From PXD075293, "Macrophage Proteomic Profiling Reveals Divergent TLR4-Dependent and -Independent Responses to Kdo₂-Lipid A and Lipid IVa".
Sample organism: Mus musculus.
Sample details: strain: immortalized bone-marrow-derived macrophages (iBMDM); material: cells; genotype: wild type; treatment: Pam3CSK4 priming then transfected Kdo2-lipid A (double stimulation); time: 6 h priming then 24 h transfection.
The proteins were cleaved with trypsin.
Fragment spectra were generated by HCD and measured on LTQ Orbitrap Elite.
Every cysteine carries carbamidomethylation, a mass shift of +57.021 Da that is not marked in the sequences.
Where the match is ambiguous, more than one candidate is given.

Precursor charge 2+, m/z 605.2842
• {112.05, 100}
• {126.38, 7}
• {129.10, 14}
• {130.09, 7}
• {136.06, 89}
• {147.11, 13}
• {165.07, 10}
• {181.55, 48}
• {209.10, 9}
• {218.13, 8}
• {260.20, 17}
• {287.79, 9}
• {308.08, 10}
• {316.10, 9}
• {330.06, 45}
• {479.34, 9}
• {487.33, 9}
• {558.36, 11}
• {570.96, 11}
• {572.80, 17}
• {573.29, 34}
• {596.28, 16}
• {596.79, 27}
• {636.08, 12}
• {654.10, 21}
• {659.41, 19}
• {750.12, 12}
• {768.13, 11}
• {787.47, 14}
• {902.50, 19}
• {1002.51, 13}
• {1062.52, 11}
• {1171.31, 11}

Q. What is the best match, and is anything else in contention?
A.
#1 M(+15.99)CDQTAQVLK, probability 99%

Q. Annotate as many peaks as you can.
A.
147.11	y1+ +K
260.20	y2+ +L
487.33	y4+ +QV
558.36	y5+ +A
659.41	y6+ +T
787.47	y7+ +Q
902.50	y8+ +D
1062.52	y9+ +C
308.08	b2+ +M(+15.99)C
129.10	y1-H2O+
130.09	y1-NH3+
573.29	prec-CH4SO++
596.28	prec-H2O++